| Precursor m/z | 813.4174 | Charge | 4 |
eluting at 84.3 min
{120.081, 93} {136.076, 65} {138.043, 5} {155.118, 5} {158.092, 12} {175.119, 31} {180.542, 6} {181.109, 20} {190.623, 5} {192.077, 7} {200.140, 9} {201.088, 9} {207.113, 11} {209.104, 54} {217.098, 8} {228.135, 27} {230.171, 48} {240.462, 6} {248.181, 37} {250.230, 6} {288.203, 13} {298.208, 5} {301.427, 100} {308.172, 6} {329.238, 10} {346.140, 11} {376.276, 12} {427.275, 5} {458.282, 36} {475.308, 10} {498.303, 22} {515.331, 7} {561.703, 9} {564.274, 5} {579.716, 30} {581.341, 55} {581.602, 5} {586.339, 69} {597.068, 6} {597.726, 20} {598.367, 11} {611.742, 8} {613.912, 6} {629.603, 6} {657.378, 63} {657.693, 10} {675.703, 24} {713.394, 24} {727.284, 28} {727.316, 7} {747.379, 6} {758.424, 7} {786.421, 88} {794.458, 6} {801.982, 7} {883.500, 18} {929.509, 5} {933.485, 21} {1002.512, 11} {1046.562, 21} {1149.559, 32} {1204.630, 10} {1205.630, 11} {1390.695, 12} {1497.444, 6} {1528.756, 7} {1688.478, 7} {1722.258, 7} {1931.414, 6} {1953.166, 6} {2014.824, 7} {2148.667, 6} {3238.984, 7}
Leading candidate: (+229.16)-VEQAEFSELNLVAHADGTYAVDM(+15.99)QVLR
Confidence: fairly confident
Molecular formula: C139[13C]4H225N36[15N]O47S; Error: +6.9 ppm; Bonds covered: 10 of 26; Protein: Synapsin-2 (Syn2, Q64332); Residues: 144-170; Protein's organism: Mus musculus; Precursor neutral mass: 3249.640 Da; Stretches of unproven order: S7-E8, L9-M23, Q24-V25
Fragment ions:
120.081 → immonium F
786.421 → b5
586.339 → b3
136.076 → immonium Y
657.378 → b4
209.104 → AH internal
230.171 → whole tag
458.282 → b2
1149.559 → b8
175.119 → y1
228.135 → LN internal
713.394 → y6-CH4SO
498.303 → y4-NH3
1046.562 → y9-CH4SO
933.485 → b6
181.109 → AH-CO internal
883.500 → y8-CH4SO
288.203 → y2
1390.695 → y13-CH4SO
158.092 → y1-NH3
1002.512 → b7-H2O
1205.630 → y11-CH4SO isotope
598.367 → y5-CH4SO
1204.630 → y11-CH4SO
329.238 → b1
200.140 → LN-CO internal
201.088 → AE internal
515.331 → y4
758.424 → a5
308.172 → VAH internal

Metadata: Taxon: Mus musculus. Recorded for this sample: run type: fraction series; material: hippocampus; time: 12 months of age; extract: RIPA-insoluble fraction (8 M urea, 2% SDS); tmt mix: wild type and N40K transgenic; fraction: 36. Digestion protease: trypsin. The instrument was Q Exactive HF, and the fragmentation method was HCD.